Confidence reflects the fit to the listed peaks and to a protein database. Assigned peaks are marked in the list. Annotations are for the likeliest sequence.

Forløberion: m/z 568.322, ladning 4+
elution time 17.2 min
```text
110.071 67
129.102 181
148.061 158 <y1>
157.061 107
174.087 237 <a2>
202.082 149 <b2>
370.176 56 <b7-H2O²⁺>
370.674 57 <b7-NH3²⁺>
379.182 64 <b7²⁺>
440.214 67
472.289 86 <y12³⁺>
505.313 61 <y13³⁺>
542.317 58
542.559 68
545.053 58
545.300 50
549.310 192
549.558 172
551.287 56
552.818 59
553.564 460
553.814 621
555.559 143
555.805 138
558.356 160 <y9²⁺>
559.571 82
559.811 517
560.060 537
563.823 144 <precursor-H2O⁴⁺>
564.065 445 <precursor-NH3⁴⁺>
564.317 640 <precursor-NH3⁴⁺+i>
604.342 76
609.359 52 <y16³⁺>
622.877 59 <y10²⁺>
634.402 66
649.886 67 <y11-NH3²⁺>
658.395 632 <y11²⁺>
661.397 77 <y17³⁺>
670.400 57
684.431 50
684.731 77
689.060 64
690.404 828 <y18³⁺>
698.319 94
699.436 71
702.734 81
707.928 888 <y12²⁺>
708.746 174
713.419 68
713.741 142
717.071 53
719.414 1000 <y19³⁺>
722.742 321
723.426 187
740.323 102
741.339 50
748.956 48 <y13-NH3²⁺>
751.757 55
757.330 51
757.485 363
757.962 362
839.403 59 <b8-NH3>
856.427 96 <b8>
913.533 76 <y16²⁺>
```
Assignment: NSSRPSQVVAETRKRKGLKE
Posterior probability: 0.99
Molecular formula: C94H168N34O31; Explained intensity: 50%; Bond coverage: 10 of 19; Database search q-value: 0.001; Species: Homo sapiens

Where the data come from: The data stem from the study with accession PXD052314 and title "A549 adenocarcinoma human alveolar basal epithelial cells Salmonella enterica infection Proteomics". Species listed for the study: Escherichia coli and Homo sapiens. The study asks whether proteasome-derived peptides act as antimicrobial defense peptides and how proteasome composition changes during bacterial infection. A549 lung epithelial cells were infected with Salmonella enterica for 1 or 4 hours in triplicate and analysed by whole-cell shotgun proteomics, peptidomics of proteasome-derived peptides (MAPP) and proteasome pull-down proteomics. Sample details: strain: A549; material: cells. No protease was used to prepare these peptides. Run on Orbitrap Exploris 480, fragmented with HCD.